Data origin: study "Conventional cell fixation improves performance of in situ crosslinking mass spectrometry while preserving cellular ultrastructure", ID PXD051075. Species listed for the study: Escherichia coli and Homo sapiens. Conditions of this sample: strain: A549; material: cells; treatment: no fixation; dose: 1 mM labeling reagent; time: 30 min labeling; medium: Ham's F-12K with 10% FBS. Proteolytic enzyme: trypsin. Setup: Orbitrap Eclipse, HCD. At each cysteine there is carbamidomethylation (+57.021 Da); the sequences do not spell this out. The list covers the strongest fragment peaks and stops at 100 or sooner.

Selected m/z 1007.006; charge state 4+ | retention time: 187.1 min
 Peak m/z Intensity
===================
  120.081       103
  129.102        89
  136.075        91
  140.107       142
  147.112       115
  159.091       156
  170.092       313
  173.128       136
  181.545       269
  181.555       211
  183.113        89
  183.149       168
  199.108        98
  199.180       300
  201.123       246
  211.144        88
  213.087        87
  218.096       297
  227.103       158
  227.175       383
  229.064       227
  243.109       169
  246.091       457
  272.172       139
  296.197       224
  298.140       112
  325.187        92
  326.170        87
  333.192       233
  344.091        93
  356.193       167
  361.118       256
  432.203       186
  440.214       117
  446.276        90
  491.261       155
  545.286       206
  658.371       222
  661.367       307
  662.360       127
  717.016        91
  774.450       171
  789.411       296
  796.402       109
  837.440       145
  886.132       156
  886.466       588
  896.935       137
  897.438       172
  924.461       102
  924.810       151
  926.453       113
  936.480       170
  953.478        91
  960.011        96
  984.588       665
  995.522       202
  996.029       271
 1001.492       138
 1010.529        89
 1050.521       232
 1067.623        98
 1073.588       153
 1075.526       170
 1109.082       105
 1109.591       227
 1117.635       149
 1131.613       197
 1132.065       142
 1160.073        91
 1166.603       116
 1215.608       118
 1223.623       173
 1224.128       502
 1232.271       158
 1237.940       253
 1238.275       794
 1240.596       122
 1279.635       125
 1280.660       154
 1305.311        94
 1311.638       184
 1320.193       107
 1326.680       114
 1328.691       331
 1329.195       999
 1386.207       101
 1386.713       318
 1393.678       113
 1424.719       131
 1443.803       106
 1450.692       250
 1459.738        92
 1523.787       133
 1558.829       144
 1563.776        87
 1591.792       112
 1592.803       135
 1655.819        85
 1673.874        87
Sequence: ISLPEAMQLLQDRDTGTVHLNELGNTQNFMLLCPR
Probability: 90%
Elemental formula: C172H282N50O55S3
Monoisotopic mass: 4023.9969 Da
Share of listed intensity explained: 21%
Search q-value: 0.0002
Assignments:
ion	m/z
Imm-F	120.081
a(2)	173.128
b(2)-18	183.113
b(2)	201.123
y(2)	272.172
b(3)-18	296.197
y(3)	432.203
y(4)	545.286
y(5)	658.371
y(6)	789.411
y(7)	936.480
y(8)	1050.521
y(32)^3	1237.940
y(32)^3 isotope	1238.275
y(10)	1279.635
y(11)	1393.678
y(12)	1450.692
y(13)	1563.776
b(14)-18	1592.803